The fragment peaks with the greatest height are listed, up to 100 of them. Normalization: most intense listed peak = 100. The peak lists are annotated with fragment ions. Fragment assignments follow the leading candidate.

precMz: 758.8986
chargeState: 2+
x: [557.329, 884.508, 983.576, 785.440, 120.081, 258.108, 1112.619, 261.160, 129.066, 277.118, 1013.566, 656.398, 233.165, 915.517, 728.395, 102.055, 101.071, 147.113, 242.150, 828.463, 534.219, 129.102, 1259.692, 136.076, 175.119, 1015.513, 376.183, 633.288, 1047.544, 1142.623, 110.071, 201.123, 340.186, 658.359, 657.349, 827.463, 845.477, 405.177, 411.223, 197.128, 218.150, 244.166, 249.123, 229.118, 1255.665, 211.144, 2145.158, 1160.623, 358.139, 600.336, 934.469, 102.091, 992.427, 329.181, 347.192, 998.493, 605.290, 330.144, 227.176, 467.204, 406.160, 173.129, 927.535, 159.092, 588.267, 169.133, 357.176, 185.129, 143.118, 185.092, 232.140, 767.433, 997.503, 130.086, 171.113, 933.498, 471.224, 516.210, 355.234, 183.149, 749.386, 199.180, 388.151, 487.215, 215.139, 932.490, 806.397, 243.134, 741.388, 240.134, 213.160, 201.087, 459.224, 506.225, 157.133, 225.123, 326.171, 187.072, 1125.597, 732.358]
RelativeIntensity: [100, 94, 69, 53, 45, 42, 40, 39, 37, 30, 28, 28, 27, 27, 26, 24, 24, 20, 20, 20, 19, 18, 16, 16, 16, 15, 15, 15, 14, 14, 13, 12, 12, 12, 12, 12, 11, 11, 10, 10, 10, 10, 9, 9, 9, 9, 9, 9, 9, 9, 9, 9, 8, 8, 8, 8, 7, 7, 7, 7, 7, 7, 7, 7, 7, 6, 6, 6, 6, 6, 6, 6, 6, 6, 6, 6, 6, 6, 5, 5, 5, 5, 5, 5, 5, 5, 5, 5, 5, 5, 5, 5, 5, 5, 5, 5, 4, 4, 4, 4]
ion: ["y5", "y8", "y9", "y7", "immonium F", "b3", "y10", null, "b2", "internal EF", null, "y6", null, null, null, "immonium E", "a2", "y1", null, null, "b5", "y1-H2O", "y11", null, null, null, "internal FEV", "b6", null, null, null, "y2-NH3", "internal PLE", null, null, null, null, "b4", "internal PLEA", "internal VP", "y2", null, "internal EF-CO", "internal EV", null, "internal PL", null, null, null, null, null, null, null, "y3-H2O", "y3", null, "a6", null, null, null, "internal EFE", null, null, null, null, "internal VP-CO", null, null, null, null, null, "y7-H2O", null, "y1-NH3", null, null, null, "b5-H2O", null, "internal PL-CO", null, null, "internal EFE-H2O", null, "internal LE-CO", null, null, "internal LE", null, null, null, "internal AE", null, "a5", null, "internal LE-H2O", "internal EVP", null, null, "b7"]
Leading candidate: GAEFEVVEVPLEAK - confident
Modifications: none; Molecular formula: C69H109N15O23; Precursor mass error: +0.4 ppm; Intensity explained: 60%; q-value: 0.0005; Neutral mass: 1515.783 Da; Residues whose order the peaks leave open: G1-A2, P10-L11

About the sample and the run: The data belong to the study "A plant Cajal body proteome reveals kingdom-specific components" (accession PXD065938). The biological source of the sample is Nicotiana benthamiana. Experimental condition: material: leaf nuclear fractions and isolated Cajal bodies; extract: fluorescence-activated sorted nuclei and particles, crosslink reversed; method: label-free, Orbitrap Exploris 480, top20 HCD; pooled peak list. Protease: trypsin. Processing: isotope clusters collapsed and converted to charge 1; other peaks left as measured.